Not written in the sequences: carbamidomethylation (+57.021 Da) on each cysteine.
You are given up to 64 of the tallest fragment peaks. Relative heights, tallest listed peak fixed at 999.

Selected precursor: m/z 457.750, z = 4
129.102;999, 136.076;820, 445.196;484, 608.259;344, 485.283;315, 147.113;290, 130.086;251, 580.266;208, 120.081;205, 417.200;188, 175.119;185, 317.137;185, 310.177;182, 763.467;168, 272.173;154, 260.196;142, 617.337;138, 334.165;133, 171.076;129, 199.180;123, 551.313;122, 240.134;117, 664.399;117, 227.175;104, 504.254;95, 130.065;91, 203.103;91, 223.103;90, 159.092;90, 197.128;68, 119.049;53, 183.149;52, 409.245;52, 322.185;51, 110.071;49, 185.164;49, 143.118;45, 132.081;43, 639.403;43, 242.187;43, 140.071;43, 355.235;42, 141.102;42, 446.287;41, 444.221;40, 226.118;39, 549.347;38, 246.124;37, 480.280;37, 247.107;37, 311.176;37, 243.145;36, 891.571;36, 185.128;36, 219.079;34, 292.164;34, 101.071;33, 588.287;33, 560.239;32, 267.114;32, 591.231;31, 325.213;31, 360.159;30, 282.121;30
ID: RCQYVTEKVLAAVYK [99%]
Calculated monoisotopic mass: 1826.9713 Da
Intensity explained: 60%
Backbone bonds with an ion: 11 of 14
Neutral mass: 1826.971 Da
Peaks accounted for: 101.07 [immonium Q], 129.10 [y1-H2O], 130.09 [y1-NH3], 136.08 [immonium Y], 147.11 [y1], 185.13 [int(LA)], 223.10 [b3++], 292.16 [y2-H2O], 310.18 [y2], 317.14 [b2], 355.24 [int(VLAA)], 409.25 [y3], 417.20 [a3], 445.20 [b3], 446.29 [y8++], 480.28 [y4], 551.31 [y5], 580.27 [a4], 591.23 [b4-NH3], 608.26 [b4], 664.40 [y6], 763.47 [y7], 891.57 [y8]

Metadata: Organism of origin: Homo sapiens. The sample was digested using trypsin. The peptide ions were fragmented by HCD.